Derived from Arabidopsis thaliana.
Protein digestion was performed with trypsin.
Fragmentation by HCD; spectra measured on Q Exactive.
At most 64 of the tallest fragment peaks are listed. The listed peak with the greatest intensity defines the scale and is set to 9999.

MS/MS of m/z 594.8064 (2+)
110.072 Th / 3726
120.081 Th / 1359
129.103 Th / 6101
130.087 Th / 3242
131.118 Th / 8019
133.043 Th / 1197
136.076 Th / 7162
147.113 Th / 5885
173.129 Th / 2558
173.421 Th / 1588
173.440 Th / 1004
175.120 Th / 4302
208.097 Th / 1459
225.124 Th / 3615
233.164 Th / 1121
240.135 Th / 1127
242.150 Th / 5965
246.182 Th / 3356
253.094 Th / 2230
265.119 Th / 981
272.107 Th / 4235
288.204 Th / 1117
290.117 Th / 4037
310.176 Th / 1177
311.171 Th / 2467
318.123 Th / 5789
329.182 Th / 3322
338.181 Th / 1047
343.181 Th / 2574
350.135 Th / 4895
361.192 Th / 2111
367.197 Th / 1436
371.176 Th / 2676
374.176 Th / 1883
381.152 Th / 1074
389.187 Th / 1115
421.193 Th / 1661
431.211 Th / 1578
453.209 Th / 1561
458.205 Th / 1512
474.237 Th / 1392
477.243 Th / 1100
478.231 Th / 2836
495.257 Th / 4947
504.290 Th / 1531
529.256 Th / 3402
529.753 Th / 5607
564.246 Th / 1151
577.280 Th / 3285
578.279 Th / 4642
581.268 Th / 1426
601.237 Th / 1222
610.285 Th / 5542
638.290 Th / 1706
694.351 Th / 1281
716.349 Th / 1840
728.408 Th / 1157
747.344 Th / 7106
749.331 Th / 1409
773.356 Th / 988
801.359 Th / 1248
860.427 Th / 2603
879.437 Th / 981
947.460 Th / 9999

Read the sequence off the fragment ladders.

With m/z 594.8064 and charge 2+, the precursor has a neutral mass of 1187.598 Da.

y series read C-terminus first; origin at water plus a proton (19.018):
y1 147.113: +128.095 = K
y2 310.176: +163.063 = Y
y3 367.197: +57.021 = G
y4 495.257: +128.060 = Q
y5 610.285: +115.028 = D
y6 747.344: +137.059 = H
y7 860.427: +113.083 = L/I
y8 947.460: +87.033 = S
What remains between the final y ion and the whole peptide (MH+)? 241.15 = a gap, perhaps L/I + Q

b ladder (N-terminus first), start = proton (1.007):
b2 242.150: +241.143 = a gap, perhaps L/I + Q
b3 329.182: +87.032 = S
b(n) 694.351: +365.169 = an unread stretch
b(n) 879.437: +185.086 = a gap, perhaps A + N, or G + Q
Step from the last b ion to MH+ less water: 291.16 = a gap, perhaps K + Y

What the steps support is (241.143 Da)SLHDQGYK; they leave the rest open. Any L could be I.

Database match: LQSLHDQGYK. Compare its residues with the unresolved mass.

241.143: LQ, 241.143 by calculation
Calculated mass 1187.593 Da; observed 1187.598 Da.

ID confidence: very strong, 99%
Peak assignments: 147.113: y1 | 310.176: y2 | 367.197: y3 | 495.257: y4 | 610.285: y5 | 747.344: y6 | 374.176: y6(2+) | 860.427: y7 | 947.460: y8 | 474.237: y8(2+) | 242.150: b2 | 329.182: b3 | 694.351: b6 | 879.437: b8 | 129.103: y1-H2O | 130.087: y1-NH3 | 477.243: y4-H2O | 478.231: y4-NH3 | 529.256: y9-H2O(2+) | 529.753: y9-NH3(2+) | 225.124: b2-NH3 | 311.171: b3-H2O | 431.211: b8-H2O(2+) | 253.094: int HD | 338.181: int SLH | 381.152: int HDQ | 453.209: int SLHD | 110.072: immonium H | 136.076: immonium Y